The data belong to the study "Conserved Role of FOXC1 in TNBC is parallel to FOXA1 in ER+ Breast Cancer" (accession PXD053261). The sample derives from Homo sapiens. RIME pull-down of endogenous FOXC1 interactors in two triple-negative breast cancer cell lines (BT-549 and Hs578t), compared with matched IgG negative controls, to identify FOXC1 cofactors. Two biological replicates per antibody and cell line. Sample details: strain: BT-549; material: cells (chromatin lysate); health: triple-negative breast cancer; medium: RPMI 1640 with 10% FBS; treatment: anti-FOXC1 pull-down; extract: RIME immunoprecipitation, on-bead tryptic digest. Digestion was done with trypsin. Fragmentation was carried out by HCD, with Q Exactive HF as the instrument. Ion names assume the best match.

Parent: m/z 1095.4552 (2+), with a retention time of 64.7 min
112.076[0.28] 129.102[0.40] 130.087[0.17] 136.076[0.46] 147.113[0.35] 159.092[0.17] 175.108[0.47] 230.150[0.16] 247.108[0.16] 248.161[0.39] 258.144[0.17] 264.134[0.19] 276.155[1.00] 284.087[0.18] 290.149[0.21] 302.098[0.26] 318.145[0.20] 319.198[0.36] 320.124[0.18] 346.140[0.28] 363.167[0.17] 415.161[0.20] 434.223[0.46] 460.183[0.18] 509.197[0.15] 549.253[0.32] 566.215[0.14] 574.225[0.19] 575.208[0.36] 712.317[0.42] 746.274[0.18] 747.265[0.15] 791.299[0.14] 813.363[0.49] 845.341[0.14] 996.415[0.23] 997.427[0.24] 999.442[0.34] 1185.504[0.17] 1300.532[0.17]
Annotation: no ion series assigned
Peptide matches: unidentified